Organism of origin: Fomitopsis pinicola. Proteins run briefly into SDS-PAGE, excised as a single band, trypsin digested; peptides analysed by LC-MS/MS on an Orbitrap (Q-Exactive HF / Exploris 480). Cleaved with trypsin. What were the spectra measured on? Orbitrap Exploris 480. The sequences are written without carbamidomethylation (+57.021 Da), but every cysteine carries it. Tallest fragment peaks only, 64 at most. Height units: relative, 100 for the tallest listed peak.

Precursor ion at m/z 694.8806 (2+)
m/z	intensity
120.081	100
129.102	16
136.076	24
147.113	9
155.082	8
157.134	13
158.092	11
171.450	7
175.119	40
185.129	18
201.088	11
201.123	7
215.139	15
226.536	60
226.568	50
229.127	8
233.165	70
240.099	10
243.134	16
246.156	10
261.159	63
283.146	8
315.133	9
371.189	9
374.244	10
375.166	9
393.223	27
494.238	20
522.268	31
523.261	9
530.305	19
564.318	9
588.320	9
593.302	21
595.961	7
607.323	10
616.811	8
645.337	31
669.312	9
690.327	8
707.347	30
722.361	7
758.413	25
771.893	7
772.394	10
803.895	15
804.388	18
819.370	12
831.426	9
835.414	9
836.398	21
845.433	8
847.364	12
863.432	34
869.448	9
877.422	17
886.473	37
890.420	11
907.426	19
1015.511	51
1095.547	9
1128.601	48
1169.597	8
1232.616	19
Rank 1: IFLEQIDIQNR (firm)
Modified residues: none
Molecular formula: C62H101N17O19
Mass error: +0.5 ppm
Matched intensity: 43%
Backbone bonds with an ion: 7 of 10
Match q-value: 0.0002
Protein: Pentulose kinase (FOMPIDRAFT_1116683, S8EF49)
Observed mass: 1387.747 Da
Order not shown by the fragments: I1-F2, I8-N10
Ions assigned:
120.081 Imm-F
158.092 y1-NH3
175.119 y1
215.139 internal-LE-CO
233.165 a2
243.134 internal-LE
261.159 b2
374.244 b3
530.305 y4
645.337 y5
758.413 y6
869.448 y7-NH3
886.473 y7
1015.511 y8
1128.601 y9